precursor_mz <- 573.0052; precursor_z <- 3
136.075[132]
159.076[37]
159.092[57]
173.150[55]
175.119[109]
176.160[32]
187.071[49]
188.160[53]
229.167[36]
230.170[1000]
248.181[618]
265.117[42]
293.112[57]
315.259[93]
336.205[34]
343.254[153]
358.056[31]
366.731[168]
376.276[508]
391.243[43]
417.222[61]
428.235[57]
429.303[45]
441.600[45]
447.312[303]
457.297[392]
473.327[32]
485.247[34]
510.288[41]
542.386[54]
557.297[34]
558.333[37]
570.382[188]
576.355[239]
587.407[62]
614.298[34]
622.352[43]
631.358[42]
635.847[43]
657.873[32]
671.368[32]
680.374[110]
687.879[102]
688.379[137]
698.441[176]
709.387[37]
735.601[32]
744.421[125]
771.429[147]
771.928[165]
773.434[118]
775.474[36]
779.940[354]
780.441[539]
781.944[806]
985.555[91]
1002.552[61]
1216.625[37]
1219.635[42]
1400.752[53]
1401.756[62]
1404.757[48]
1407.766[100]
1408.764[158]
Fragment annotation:
376.276: y1 +K(+229.16)
447.312: y2 +A
576.355: y3 +E
366.731: y4^2 +R
510.288: y7^2 +TGE
687.879: y10^2 +NLQ
343.254: b1 +(+229.16)-L
457.297: b2 +N
570.382: b3 +L
698.441: b4 +Q
985.555: b7 +TGE
635.847: b9^2 +RE
671.368: b10^2 +A
1002.552: y7-NH3
622.352: y9-NH3^2
315.259: a1
429.303: a2
542.386: a3
230.170: tag ion
688.379: y10^2 iso1
Assignment: (+229.16)-LNLQTGEREAK(+229.16) [almost certain]
PTMs: a TMT 6/10/11-plex tag on the N-terminus and a TMT 6/10/11-plex tag on K11 | Chemical formula: C68[13C]8H131N19[15N]2O23 | Monoisotopic mass: 1715.9936 Da | Precursor error: +0.1 ppm | Share of listed intensity explained: 45% | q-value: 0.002 | Source protein: Nucleotide exchange factor SIL1 (SIL1, Q9H173) | Position in protein: 93-103 | Neutral mass: 1715.994 Da | Residues the ladder does not order: T5-E7

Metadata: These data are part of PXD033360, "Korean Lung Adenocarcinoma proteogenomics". Species sampled: Homo sapiens. Experimental condition: material: lung tissue; clinical group: never-smoker lung adenocarcinoma without EGFR or ALK alteration; extract: tryptic peptides, high-pH reversed-phase fraction, global proteome; fraction: 3. The digesting enzyme was trypsin. Peptides were fragmented with HCD and the spectra were recorded on Q Exactive.